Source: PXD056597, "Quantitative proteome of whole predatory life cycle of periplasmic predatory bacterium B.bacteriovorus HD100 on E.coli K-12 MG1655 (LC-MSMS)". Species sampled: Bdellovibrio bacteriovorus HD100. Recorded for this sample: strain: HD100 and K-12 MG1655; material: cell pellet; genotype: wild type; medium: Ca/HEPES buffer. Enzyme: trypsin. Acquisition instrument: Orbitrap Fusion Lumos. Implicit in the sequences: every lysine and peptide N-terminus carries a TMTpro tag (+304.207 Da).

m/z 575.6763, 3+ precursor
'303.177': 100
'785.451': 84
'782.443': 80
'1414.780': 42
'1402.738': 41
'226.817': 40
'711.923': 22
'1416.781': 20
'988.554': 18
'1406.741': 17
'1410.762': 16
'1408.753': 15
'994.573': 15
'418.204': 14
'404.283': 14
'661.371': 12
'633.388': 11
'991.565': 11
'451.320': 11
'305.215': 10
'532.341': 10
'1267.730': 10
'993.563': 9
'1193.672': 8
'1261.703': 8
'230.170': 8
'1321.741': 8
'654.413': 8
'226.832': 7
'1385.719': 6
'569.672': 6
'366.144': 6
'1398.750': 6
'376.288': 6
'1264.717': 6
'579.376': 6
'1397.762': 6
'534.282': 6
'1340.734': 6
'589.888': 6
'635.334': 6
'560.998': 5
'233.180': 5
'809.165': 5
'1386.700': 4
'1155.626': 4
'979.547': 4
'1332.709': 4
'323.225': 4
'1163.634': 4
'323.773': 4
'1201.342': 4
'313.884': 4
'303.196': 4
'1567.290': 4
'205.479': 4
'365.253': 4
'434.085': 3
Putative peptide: VQTIKEDGAR
Probability: 0.99
Lower-ranked matches: none found
Mods: only the fixed ones | Monoisotopic mass: 1724.0078 Da | Precursor error: -0.4 ppm | Explained intensity: 30% | Bonds covered: 7 of 9 | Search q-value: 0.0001 | Protein's organism: Bdellovibrio bacteriovorus | Order not fixed by the main ion series: G8-R10
Ions assigned:
| m/z | ion |
|---|---|
| 303.177 | y3 |
| 305.215 | tag ion |
| 376.288 | a1 |
| 404.283 | b1 |
| 418.204 | y4 |
| 532.341 | b2 |
| 569.672 | prec-H2O+++ |
| 589.888 | b5++ |
| 633.388 | b3 |
| 654.413 | b6++ |
| 661.371 | y9++ |
| 711.923 | b7++ |
| 979.547 | y6 |
| 1193.672 | y8 |
| 1321.741 | y9 |